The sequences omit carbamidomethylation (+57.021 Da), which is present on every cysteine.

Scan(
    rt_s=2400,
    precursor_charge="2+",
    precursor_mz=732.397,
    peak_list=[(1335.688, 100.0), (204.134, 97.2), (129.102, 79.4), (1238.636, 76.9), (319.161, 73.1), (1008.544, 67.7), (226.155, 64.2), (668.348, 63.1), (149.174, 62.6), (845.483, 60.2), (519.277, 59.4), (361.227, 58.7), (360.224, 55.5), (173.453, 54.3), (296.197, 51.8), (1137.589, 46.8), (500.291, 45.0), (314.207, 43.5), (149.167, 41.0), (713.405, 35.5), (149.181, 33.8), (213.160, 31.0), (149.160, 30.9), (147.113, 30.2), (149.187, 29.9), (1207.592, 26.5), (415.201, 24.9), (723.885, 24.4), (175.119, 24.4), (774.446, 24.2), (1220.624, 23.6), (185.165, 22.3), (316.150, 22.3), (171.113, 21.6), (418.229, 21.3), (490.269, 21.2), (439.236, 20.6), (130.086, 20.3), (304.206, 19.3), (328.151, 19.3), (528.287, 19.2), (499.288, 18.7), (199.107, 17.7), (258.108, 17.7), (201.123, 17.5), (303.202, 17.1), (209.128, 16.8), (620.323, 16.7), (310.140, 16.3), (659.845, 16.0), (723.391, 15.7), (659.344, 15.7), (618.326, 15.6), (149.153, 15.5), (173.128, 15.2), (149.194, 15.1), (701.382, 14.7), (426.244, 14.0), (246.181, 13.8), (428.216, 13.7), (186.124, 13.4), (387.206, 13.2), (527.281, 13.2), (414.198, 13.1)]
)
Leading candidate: KPTEYATQLREK
Estimated confidence: high
Other possibilities: none close
Modified residues: none
Explained intensity: 37%
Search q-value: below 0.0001
Source protein: Small ribosomal subunit protein uS4 (rpsD, Q8RE43)
Species: Fusobacterium nucleatum
Neutral mass: 1462.779 Da
Fragment annotation:
129.102  y1-H2O
130.086  y1-NH3
147.113  y1
209.128  b2-NH3
226.155  b2
310.140  int PTE-H2O
328.151  int PTE
659.344  b11(2+)
659.845  b11(2+) M+1
668.348  y11(2+)
723.391  prec-H2O(2+)
723.885  prec-NH3(2+)
774.446  y6
845.483  y7
1008.544  y8
1137.589  y9
1220.624  y10-H2O
1238.636  y10
1335.688  y11

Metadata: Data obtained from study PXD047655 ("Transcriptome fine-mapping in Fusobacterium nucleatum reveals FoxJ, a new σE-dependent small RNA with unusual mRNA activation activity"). Source organism: Fusobacterium nucleatum subsp. nucleatum ATCC 23726. Digestion: trypsin. Acquired on Orbitrap Fusion with HCD.